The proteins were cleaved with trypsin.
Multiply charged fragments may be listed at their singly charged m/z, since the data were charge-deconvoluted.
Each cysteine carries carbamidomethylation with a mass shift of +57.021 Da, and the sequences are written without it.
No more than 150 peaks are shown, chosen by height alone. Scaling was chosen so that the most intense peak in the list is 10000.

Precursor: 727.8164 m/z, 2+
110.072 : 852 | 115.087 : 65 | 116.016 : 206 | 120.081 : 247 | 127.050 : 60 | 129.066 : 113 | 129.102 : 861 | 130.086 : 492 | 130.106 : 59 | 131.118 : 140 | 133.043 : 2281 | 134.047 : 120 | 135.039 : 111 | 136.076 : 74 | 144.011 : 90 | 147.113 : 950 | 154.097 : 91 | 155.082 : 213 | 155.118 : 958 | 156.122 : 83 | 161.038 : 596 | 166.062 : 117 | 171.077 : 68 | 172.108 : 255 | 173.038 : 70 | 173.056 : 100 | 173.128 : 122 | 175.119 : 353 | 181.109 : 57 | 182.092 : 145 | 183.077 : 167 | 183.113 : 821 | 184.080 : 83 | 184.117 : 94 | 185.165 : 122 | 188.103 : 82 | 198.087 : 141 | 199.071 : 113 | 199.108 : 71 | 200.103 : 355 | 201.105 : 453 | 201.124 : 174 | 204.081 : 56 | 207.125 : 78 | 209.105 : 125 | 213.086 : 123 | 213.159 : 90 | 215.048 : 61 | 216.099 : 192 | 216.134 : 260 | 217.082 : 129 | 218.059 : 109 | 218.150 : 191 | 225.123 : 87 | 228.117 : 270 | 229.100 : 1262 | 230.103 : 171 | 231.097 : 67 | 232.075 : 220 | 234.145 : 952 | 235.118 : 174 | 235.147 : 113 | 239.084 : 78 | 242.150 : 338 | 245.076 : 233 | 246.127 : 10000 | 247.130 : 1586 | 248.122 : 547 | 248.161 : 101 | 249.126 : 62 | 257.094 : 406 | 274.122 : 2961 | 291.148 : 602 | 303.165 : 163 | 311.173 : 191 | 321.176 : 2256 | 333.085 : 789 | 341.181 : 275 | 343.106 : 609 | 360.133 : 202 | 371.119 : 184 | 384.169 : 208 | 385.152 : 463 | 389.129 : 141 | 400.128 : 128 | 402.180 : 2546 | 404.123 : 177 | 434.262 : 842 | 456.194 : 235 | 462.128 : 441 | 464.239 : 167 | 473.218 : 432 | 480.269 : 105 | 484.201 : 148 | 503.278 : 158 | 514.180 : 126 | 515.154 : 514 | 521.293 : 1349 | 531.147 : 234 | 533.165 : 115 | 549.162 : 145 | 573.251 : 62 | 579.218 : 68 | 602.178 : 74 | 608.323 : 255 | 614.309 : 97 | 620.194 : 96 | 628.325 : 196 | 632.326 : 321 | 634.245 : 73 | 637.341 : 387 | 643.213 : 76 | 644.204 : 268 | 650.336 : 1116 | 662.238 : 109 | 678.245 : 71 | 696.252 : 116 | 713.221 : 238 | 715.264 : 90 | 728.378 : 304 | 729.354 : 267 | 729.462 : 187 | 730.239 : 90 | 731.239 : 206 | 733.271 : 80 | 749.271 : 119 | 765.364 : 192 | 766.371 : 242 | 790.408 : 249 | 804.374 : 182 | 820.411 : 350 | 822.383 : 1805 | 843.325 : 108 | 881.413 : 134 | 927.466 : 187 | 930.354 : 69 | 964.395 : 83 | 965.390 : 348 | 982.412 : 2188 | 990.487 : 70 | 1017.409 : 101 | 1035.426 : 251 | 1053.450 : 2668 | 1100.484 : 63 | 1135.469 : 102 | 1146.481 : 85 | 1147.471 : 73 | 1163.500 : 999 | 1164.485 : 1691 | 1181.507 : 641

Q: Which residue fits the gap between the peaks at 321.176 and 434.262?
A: The step is 113.086; leucine or isoleucine (L/I) has residue mass 113.084 and matches it.

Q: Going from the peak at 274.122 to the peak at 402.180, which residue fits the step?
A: Measured gap 128.058 versus residue mass 128.059: a match to glutamine (Q).

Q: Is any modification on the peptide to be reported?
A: Modifications to report: none.

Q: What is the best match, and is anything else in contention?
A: CLQACGDESLSSK (99%)

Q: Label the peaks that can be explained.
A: 147.113 y1 +K, 234.145 y2 +S, 321.176 y3 +S, 434.262 y4 +L, 521.293 y5 +S, 650.336 y6 +E, 765.364 y7 +D, 822.383 y8 +G, 982.412 y9 +C, 1053.450 y10 +A, 1181.507 y11 +Q, 274.122 b2 +CL, 402.180 b3 +Q, 473.218 b4 +A, 129.102 y1-H2O, 130.086 y1-NH3, 216.134 y2-H2O, 303.165 y3-H2O, 503.278 y5-H2O, 632.326 y6-H2O, 804.374 y8-H2O, 964.395 y9-H2O, 965.390 y9-NH3, 1163.500 y11-H2O, 1164.485 y11-NH3, 384.169 b3-H2O, 385.152 b3-NH3, 456.194 b4-NH3, 133.043 a1, 246.127 a2, 172.108 internal QA-CO, 173.056 internal GD, 173.128 internal SL-CO, 183.113 internal SL-H2O, 199.071 internal ES-H2O, 200.103 internal QA, 201.124 internal SL, 204.081 internal AC-CO, 217.082 internal ES, 218.059 internal CG, 232.075 internal AC, 242.150 internal LQ, 245.076 internal DE, 333.085 internal CGD, 360.133 internal QAC, 389.129 internal GDES, 404.123 internal ACGD, 462.128 internal CGDE, 130.106 y1-H2O 13C, 134.047 a1 13C, 184.117 internal SL-H2O 13C, 235.147 y2 13C, 247.130 a2 13C

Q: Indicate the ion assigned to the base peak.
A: At m/z 246.127 the ion is a2, which denotes the first 2 residues (CL), charge 1+, minus CO.

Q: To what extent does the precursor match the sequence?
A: The calculated m/z equals 727.8161; accordingly, the error equals +0.4 ppm.

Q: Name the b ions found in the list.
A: b2, b3 and b4.

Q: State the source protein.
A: Xylulose kinase (SFRICE_002513, A0A2H1VYC4, Spodoptera frugiperda), residues 231 to 243 (shared; other genes: 1).